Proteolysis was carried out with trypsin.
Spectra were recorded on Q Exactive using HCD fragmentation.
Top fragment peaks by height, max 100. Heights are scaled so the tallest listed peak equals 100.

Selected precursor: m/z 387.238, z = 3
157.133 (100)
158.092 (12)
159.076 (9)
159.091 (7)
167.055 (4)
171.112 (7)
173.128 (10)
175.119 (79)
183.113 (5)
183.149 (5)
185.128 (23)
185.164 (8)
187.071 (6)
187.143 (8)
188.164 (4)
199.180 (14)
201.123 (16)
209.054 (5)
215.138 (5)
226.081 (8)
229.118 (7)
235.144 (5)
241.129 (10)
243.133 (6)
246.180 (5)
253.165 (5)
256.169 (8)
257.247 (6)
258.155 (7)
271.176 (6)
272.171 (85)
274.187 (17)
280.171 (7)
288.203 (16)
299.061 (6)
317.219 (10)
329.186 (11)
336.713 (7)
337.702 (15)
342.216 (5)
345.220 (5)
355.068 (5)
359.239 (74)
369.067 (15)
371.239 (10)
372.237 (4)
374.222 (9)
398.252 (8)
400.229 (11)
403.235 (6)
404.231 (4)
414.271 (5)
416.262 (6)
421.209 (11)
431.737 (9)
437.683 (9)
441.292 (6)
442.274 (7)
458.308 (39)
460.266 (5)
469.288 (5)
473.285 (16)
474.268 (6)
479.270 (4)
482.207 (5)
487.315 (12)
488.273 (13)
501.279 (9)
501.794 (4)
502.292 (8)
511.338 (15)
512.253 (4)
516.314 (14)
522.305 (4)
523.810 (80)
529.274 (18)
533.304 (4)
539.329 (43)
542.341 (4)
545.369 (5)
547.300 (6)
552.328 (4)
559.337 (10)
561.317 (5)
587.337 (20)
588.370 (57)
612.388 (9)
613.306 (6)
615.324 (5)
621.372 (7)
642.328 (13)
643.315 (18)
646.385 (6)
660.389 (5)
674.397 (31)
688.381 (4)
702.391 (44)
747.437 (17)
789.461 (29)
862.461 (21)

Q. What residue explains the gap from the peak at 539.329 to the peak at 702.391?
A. The match is tyrosine (Y): gap 163.062, residue mass 163.063.

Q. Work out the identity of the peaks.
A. y1-NH3 = 158.092, y1 = 175.119, a2 = 187.143, b2 = 215.138, y2-NH3 = 271.176, y2 = 288.203, y3-NH3 = 342.216, y3 = 359.239, b3 = 371.239, y4 = 458.308, y8++ = 473.285, a5 = 511.338, b5-NH3 = 522.305, y9++ = 523.810, b5 = 539.329, y5 = 621.372, a6 = 674.397, b6 = 702.391, y7 = 789.461

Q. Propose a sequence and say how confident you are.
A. LTRPAYVALR (prob. 99%)